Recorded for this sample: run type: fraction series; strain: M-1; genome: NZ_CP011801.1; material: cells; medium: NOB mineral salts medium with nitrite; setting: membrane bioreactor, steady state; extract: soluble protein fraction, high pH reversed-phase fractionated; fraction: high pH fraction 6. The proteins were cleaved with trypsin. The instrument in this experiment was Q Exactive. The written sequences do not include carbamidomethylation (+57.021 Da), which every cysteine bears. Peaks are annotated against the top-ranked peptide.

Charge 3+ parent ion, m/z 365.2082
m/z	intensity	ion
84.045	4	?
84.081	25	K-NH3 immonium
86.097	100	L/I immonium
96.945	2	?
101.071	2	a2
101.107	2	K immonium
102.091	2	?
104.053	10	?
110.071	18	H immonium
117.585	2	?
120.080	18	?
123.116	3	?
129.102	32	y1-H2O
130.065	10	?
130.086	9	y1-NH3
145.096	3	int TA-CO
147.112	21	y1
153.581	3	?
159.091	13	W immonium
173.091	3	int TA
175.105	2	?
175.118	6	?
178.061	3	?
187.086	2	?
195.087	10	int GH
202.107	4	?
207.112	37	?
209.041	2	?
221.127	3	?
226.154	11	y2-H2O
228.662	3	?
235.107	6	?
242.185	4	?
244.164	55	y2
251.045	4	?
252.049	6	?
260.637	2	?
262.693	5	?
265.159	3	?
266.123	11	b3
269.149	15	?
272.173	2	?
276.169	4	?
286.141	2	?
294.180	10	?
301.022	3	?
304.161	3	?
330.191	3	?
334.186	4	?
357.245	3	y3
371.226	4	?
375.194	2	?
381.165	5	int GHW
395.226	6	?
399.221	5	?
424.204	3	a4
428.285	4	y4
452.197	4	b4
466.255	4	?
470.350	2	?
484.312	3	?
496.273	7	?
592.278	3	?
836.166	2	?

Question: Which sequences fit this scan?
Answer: AGHWITAIPK 99%